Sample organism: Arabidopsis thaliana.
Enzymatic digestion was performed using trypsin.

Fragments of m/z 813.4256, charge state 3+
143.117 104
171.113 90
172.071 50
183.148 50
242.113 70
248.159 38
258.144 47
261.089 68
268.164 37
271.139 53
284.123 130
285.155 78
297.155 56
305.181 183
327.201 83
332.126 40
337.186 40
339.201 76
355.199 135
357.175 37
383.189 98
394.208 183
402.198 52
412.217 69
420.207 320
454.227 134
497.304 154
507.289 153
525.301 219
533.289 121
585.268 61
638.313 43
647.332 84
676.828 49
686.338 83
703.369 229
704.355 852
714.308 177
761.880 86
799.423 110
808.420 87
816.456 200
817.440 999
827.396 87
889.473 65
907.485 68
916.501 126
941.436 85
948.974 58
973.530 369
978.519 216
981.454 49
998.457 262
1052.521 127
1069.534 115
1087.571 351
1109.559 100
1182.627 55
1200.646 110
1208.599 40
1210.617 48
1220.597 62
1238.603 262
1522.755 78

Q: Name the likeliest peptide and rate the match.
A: GLSGPLPADVAMELNGVLGNLN[Deamidated]GTK
Est. probability: 0.99

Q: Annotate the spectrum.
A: 143.117 a2, 171.113 b2, 172.071 internal-NG, 242.113 internal-SGP, 248.159 y2, 258.144 b3, 261.089 internal-ME, 268.164 internal-GPL, 271.139 internal-NGV, 284.123 internal-PAD, 285.155 internal-LNG, 297.155 b4-H2O, 305.181 y3, 327.201 internal-GVLG, 332.126 internal-AME, 355.199 internal-LSGP, 357.175 internal-ELN, 383.189 internal-PADV, 394.208 b5-H2O, 402.198 y4-H2O, 412.217 b5, 420.207 y4, 454.227 internal-PADVA, 497.304 a6, 507.289 b6-H2O, 525.301 b6, 533.289 y5, 585.268 internal-PADVAM, 647.332 y6, 686.338 y7-H2O, 704.355 y7, 799.423 y8-H2O, 808.420 b9, 817.440 y8, 889.473 b10-H2O, 907.485 b10, 916.501 y9, 948.974 y19-NH3++, 973.530 y10, 978.519 b11, 1087.571 y11, 1109.559 b12, 1200.646 y12, 1210.617 a13, 1220.597 b13-H2O, 1238.603 b13, 1522.755 b16

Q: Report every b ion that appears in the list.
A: b2, b3, b5, b6, b9, b10, b11, b12, b13 and b16.

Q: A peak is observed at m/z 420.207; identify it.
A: The annotation at m/z 420.207 is y4, which stands for the last 4 residues (NGTK), charge 1+.

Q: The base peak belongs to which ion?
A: m/z 817.440 corresponds to y8, i.e. the last 8 residues (LGNLNGTK), charge 1+.